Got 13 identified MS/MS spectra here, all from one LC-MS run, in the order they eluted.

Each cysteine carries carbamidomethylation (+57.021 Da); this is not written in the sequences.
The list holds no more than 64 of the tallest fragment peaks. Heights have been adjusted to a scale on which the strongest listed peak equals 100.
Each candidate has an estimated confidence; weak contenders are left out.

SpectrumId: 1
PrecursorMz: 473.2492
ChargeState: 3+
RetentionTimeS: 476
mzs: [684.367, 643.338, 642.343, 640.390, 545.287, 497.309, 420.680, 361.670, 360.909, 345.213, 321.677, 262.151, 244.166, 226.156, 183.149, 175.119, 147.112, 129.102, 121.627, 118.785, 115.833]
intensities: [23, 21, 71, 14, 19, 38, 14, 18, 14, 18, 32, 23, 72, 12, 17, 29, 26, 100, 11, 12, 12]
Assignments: 129.102 is y1-H2O+, 244.166 is y2+, 642.343 is y6+, 497.309 is b5-H2O+, 321.677 is y6++, 147.112 is y1+, 545.287 is y5+, 345.213 is y3+, 226.156 is y2-H2O+
Potential peptides:
#1 KVVSTM[Oxidation]NPAETPK, 90%
Elemental formula: C60H104N16O21S

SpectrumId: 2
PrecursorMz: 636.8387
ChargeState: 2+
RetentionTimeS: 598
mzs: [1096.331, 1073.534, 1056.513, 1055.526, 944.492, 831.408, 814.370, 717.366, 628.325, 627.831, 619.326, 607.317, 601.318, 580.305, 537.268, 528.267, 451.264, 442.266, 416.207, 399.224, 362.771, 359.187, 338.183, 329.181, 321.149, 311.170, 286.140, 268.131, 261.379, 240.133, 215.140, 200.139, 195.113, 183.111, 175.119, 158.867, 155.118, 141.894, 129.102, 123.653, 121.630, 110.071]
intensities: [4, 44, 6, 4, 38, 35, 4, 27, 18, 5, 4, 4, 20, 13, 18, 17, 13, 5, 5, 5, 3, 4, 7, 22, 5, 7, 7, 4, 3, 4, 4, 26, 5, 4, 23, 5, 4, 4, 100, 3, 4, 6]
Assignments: 1073.534 is y8+, 944.492 is y7+, 831.408 is y6+, 717.366 is y5+, 200.139 is b2+, 175.119 is y1+, 329.181 is b3+, 601.318 is y9++, 537.268 is y8++, 628.325 is p-NH3++, 528.267 is y8-H2O++, 580.305 is y4+, 451.264 is y3+, 311.170 is b3-H2O+, 338.183 is y2+, 1056.513 is y8-NH3+, 110.071 is H immonium, 442.266 is b4+, 627.831 is p-H2O++, 416.207 is y6++, 183.111 is b2-NH3+, 359.187 is y5++, 1055.526 is y8-H2O+
Potential peptides:
#1 AKELNHELYR, 99%
Elemental formula: C56H89N17O17

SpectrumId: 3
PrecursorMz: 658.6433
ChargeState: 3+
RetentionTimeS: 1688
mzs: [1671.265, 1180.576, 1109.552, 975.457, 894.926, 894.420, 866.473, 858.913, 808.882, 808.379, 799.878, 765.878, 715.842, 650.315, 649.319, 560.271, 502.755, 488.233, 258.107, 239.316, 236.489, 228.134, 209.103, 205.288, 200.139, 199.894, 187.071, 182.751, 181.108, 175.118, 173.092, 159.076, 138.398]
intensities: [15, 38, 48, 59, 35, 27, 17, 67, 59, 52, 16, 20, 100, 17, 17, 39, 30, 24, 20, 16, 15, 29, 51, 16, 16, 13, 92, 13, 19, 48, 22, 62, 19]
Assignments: 715.842 is y11++, 187.071 is b2+, 858.913 is y14++, 159.076 is a2+, 808.882 is y13++ isotope, 808.379 is y13++, 209.103 is y3-H2O++, 175.118 is y1+, 560.271 is y8++, 894.926 is y15++ isotope, 502.755 is y7++, 894.420 is y15++, 173.092 is AT internal, 258.107 is b3+, 799.878 is y13-NH3++
Potential peptides:
#1 DAATGQPVDDRHYIMER, 90%
Elemental formula: C82H128N26O29S

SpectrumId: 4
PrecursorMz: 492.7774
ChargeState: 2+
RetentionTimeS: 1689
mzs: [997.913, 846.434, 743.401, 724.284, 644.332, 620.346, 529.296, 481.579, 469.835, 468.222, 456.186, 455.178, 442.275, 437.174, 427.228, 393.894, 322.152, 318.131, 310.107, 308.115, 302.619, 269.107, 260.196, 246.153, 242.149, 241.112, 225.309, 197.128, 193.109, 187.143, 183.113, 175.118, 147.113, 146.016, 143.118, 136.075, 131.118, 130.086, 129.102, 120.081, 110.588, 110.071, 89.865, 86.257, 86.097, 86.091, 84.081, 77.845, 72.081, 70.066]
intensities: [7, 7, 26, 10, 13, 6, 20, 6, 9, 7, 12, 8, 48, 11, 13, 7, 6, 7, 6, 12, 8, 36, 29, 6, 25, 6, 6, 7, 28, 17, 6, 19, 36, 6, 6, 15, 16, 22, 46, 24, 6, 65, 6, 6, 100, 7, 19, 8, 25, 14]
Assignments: 86.097 is L/I immonium, 442.275 is y4+, 743.401 is y7+, 72.081 is V immonium, 242.149 is b2+, 175.118 is y1+, 70.066 is P immonium, 427.228 is y8-H2O++, 644.332 is y6+, 246.153 is y2+
Potential peptides:
#1 IQVSDPVAR, 98%
Elemental formula: C42H73N13O14

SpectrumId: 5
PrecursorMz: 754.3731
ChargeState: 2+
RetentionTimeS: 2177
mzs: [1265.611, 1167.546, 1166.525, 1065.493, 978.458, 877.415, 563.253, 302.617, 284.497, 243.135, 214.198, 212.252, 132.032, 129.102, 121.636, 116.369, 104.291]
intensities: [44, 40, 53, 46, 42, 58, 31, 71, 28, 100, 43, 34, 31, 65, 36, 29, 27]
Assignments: 243.135 is b2+, 877.415 is y8+, 1166.525 is y11+, 1065.493 is y10+, 1265.611 is y12+, 978.458 is y9+, 563.253 is y4+
Potential peptides:
#1 IEVTSTSGAVCVER, 90%
Elemental formula: C61H106N18O24S

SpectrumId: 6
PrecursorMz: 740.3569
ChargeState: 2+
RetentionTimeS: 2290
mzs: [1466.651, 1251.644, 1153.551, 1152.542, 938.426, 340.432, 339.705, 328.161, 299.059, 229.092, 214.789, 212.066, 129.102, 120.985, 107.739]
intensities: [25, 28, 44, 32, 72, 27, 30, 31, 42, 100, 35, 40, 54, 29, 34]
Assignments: 229.092 is b2+, 938.426 is y8+, 1153.551 is y10+ isotope, 212.066 is b2-NH3+, 1152.542 is y10+, 328.161 is b3+, 1251.644 is y11+
Potential peptides:
#1 NNVTIMTDTTVDR, 90%
Elemental formula: C59H102N18O24S

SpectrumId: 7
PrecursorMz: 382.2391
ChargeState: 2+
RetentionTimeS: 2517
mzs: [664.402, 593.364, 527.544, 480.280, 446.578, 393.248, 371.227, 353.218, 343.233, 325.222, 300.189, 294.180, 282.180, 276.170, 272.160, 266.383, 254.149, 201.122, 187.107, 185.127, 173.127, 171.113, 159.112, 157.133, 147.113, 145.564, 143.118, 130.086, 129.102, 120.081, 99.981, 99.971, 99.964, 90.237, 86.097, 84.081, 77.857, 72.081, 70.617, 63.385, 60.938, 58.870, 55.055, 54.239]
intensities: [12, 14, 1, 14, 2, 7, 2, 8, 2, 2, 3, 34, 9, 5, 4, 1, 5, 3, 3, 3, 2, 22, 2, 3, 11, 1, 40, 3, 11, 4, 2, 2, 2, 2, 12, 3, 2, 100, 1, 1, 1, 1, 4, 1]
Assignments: 72.081 is V immonium, 143.118 is a2+, 294.180 is y2+, 171.113 is b2+, 593.364 is y5+, 480.280 is y4+, 664.402 is y6+, 86.097 is L/I immonium, 129.102 is y1-H2O+, 147.113 is y1+, 282.180 is LSV-H2O internal, 353.218 is b4-H2O+, 393.248 is y3+, 254.149 is ALS-H2O internal, 276.170 is y2-H2O+, 272.160 is ALS internal, 120.081 is F immonium, 185.127 is AL internal, 130.086 is y1-NH3+, 157.133 is AL-CO internal, 300.189 is LSV internal, 84.081 is K-NH3 immonium, 201.122 is LS internal, 187.107 is SV internal, 159.112 is SV-CO internal, 343.233 is a4+, 173.127 is LS-CO internal, 371.227 is b4+
Potential peptides:
#1 VALSVFK, 99%
Elemental formula: C37H62N8O9

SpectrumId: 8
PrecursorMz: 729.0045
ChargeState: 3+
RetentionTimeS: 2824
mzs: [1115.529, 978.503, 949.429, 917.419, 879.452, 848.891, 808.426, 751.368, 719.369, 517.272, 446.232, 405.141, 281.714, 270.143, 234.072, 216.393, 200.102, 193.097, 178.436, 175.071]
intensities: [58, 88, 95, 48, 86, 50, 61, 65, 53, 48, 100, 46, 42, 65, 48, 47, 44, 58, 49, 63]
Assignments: 446.232 is y4+, 949.429 is y17++, 978.503 is y9+, 751.368 is y7+, 270.143 is b3-H2O+, 175.071 is b2+, 517.272 is y5+, 200.102 is AQ internal
Potential peptides:
#1 SSISDAAQYM[Oxidation]HNLSFAPSSR, 90%
Elemental formula: C92H141N27O33S

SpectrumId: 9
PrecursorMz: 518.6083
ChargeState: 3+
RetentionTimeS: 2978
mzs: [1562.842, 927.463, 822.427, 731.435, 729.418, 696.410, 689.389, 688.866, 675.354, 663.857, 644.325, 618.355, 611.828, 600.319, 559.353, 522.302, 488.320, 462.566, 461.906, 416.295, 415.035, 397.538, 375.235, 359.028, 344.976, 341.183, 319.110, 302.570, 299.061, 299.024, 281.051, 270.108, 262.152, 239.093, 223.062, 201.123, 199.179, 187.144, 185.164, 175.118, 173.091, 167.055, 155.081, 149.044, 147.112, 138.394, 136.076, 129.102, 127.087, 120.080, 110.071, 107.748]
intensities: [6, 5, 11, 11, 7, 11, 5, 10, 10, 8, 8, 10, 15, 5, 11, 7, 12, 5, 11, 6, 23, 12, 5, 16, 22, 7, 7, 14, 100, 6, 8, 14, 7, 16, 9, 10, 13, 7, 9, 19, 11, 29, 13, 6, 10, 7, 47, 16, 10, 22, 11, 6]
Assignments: 175.118 is y1+, 488.320 is y4+, 696.410 is y6+, 559.353 is y5+, 110.071 is H immonium, 461.906 is y12+++, 262.152 is y2+, 375.235 is y3+, 600.319 is y10++
Potential peptides:
#1 IGPSDQM[Oxidation]LHALLSR, 90%
Elemental formula: C66H112N20O21S

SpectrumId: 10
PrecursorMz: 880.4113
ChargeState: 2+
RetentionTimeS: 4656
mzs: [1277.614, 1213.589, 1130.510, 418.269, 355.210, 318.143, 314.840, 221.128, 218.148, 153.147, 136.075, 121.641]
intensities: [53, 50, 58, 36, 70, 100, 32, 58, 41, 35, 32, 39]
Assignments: 318.143 is b3-H2O+, 355.210 is y3+, 1130.510 is y9+, 1277.614 is y10+, 218.148 is y2+
Potential peptides:
#1 FSTFFDDLM[Oxidation]WVHAK, 90%
Elemental formula: C84H114N18O22S

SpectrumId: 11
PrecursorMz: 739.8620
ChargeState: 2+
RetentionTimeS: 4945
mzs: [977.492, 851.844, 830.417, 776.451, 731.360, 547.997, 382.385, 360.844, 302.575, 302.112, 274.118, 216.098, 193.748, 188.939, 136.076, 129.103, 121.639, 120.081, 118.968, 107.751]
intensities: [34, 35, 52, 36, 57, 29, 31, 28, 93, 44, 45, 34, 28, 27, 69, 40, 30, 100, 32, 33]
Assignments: 120.081 is F immonium, 731.360 is y7+, 830.417 is y8+, 274.118 is a2+, 302.112 is b2+, 977.492 is y9+
Potential peptides:
#1 DWVTFVGGQWAGR, 90%
Elemental formula: C69H95N19O18

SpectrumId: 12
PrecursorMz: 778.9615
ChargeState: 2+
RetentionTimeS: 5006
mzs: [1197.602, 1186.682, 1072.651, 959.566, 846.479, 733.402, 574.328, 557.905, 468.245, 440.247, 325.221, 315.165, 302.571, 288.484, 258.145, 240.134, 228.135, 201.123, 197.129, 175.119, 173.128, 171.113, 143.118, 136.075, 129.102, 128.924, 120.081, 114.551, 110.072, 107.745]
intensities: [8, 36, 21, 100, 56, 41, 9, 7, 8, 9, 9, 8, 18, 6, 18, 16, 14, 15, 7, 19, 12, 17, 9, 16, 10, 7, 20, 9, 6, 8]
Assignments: 959.566 is y8+, 846.479 is y7+, 733.402 is y6+, 1186.682 is y10+, 1072.651 is y9+, 175.119 is y1+, 258.145 is b3+, 171.113 is b2+, 240.134 is b3-H2O+, 201.123 is SL internal, 228.135 is LN internal, 173.128 is SL-CO internal, 143.118 is a2+, 468.245 is b5-NH3+, 315.165 is SLN internal
Potential peptides:
#1 VASLNILLTATVWR, 99%
Elemental formula: C72H121N19O19

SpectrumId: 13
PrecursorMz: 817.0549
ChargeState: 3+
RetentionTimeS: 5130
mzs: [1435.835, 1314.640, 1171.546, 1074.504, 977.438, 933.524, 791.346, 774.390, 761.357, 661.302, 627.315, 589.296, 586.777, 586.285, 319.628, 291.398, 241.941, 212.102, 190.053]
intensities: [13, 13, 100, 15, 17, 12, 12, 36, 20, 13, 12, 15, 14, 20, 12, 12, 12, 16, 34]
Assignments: 1171.546 is y10+, 774.390 is y6+, 761.357 is b8+, 586.285 is y10++, 212.102 is PN internal, 1074.504 is y9+, 589.296 is b6+, 627.315 is y5+
Potential peptides:
#1 ATM[Oxidation]GVIGDLADAFPNGEFAAYFR, 90%
Elemental formula: C111H161N27O34S

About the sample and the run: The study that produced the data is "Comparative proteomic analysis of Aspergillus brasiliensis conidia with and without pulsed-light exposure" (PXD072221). Material from Aspergillus brasiliensis CBS 101740 was analysed. Recorded for this sample: strain: CBS 101740; material: conidia; treatment: untreated control; dose: 0 J/cm2. For digestion, trypsin was used. Acquired on Q Exactive HF.